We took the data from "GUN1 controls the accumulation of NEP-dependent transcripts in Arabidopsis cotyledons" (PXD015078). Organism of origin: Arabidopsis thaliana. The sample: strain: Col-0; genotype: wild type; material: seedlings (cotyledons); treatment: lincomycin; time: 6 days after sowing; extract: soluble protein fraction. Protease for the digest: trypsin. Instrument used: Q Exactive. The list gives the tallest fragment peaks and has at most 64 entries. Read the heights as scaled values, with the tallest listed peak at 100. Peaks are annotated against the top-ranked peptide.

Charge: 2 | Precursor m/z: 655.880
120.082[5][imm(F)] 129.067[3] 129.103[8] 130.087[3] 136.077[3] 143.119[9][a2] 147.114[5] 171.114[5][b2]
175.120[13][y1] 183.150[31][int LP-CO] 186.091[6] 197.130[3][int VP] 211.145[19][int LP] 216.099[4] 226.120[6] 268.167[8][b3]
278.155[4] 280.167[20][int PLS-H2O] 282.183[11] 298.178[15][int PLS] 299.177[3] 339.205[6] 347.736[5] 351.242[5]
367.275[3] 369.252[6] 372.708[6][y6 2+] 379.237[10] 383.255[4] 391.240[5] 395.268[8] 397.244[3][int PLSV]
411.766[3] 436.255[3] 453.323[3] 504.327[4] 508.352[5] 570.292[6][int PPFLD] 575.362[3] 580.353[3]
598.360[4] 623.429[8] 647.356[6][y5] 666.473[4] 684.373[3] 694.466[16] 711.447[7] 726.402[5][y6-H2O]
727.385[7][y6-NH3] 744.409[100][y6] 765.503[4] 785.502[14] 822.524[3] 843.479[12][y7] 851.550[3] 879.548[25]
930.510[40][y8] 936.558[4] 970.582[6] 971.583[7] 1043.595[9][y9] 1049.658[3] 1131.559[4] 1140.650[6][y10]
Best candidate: GLPLSVPPFLDR - almost certain
Modified residues: none; Calculated mass: 1309.7394 Da; Explained intensity: 57%; Bond coverage: 7 of 11; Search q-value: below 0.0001; Precursor neutral mass: 1309.745 Da